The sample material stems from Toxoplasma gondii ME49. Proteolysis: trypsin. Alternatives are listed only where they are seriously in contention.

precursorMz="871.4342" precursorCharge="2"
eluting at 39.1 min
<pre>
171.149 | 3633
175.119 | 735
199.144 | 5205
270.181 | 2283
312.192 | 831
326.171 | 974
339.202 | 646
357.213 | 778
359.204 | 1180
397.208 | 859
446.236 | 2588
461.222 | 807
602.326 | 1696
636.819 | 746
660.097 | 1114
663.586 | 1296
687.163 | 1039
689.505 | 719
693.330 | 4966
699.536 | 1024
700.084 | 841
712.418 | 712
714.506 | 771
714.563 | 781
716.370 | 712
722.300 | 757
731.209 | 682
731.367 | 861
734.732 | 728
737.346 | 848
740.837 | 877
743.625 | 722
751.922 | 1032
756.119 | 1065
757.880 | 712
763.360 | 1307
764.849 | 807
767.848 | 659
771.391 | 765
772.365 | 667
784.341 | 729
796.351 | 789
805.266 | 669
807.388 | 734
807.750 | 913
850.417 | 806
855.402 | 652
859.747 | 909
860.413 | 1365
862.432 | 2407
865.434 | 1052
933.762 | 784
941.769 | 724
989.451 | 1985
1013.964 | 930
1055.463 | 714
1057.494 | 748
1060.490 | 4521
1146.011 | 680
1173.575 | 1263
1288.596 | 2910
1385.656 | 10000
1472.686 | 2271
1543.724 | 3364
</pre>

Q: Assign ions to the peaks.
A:
175.119 → y1 +R
359.204 → y3 +PS
446.236 → y4 +S
602.326 → y6 +GV
731.367 → y7 +E
860.413 → y8 +E
989.451 → y9 +E
1060.490 → y10 +A
1173.575 → y11 +L
1288.596 → y12 +D
1385.656 → y13 +P
693.330 → y13²⁺
1472.686 → y14 +S
1543.724 → y15 +A
772.365 → y15²⁺
199.144 → b2 +VV
270.181 → b3 +A
357.213 → b4 +S
763.360 → y15-H2O²⁺
339.202 → b4-H2O
171.149 → a2
862.432 → parent-H2O²⁺
326.171 → internal-PDL
397.208 → internal-PDLA

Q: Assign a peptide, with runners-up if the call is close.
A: VVASPDLAEEEGVSPSR
Probability: 99%